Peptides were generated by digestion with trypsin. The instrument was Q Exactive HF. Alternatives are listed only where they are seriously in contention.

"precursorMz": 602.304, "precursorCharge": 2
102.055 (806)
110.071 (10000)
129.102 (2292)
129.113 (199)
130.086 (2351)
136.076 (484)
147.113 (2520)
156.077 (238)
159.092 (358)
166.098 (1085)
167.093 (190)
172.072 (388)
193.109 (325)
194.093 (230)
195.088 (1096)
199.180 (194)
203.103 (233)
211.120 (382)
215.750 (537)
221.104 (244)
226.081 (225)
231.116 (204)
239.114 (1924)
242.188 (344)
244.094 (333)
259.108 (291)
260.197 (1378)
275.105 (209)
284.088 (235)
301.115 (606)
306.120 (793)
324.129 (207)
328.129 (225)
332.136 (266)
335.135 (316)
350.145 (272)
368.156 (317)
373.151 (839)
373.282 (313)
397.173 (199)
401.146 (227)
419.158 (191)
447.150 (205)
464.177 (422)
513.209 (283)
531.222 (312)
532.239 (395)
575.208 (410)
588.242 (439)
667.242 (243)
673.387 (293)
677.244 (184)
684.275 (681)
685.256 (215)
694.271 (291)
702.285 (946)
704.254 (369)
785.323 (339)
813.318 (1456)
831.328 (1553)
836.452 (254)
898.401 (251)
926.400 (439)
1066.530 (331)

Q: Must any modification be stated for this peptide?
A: None to report.

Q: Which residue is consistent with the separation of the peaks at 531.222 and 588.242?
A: Spacing 57.020 -> glycine (G), residue mass 57.021.

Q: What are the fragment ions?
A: 147.113: y1; 260.197: y2; 373.282: y3; 673.387: y6; 836.452: y7; 239.114: b2; 368.156: b3; 531.222: b4; 588.242: b5; 702.285: b6; 831.328: b7; 129.102: y1-H2O; 130.086: y1-NH3; 242.188: y2-H2O; 221.104: b2-H2O; 350.145: b3-H2O; 513.209: b4-H2O; 684.275: b6-H2O; 685.256: b6-NH3; 813.318: b7-H2O; 926.400: b8-H2O; 211.120: a2; 172.072: int GN; 226.081: int NE-H2O; 244.094: int NE; 301.115: int GNE; 335.135: int YGN; 464.177: int EYGN; 102.055: immonium E; 110.071: immonium H; 136.076: immonium Y

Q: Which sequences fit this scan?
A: HTEYGNEILK (confident, 99%)

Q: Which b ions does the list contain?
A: b2, b3, b4, b5, b6 and b7.

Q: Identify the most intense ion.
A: m/z 110.071 = immonium H; the immonium ion of histidine.